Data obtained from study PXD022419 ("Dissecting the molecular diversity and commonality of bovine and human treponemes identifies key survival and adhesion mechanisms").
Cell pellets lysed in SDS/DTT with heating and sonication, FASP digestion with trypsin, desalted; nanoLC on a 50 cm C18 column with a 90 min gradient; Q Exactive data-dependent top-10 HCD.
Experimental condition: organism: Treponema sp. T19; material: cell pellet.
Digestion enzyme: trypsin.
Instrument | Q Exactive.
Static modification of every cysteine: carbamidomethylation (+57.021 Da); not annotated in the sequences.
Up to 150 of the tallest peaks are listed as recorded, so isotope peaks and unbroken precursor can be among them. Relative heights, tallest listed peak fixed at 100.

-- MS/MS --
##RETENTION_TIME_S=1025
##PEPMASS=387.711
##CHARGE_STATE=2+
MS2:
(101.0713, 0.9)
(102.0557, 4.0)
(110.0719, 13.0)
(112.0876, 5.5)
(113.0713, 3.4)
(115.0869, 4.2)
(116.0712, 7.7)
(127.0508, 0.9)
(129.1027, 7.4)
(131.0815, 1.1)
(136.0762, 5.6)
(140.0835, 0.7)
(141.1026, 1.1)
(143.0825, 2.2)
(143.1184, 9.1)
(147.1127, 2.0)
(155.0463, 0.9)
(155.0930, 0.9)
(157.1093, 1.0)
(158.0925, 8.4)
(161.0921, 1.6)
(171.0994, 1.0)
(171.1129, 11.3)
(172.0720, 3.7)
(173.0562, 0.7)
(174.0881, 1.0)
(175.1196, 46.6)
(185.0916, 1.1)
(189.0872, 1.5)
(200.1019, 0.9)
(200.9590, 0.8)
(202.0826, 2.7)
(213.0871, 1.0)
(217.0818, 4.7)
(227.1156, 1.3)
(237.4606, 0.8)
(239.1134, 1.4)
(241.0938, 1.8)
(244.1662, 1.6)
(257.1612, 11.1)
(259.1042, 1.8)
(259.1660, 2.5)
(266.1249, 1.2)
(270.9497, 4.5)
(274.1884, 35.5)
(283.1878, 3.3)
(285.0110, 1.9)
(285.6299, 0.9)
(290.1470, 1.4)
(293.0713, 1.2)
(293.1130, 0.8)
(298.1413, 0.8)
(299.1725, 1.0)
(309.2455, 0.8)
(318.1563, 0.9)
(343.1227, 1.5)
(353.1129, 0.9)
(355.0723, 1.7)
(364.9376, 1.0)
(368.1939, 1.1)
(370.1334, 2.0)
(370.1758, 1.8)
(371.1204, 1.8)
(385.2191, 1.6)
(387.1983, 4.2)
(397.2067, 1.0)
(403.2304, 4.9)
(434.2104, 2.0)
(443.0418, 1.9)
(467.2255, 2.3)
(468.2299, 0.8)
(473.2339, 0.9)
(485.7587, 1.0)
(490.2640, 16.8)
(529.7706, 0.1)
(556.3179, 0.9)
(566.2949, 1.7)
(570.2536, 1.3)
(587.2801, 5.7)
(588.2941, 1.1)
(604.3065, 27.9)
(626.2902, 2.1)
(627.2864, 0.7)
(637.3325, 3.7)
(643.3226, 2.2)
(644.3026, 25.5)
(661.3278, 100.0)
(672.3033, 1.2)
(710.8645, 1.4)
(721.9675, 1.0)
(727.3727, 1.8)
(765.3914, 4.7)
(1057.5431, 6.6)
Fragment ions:
175.12 y1
274.19 y2
403.23 y3
490.26 y4
604.31 y5
661.33 y6
171.11 b2
157.11 y1-18
158.09 y1-17
385.22 y3-18
473.23 y4-17
587.28 y5-17
643.32 y6-18
644.30 y6-17
143.12 a2
257.16 a3
172.07 int(GN)
174.09 int(NS-28)
189.09 int(SE-28)
202.08 int(NS)
217.08 int(SE)
241.09 int(GNS-18)
259.10 int(GNS)
102.06 E immonium
112.09 R-17 immonium
Candidate sequences:
1. LGNSEVR, probability 99%
Chemical formula: C31H55N11O12; Measured neutral mass: 773.407 Da; Order not fixed by the main ion series: none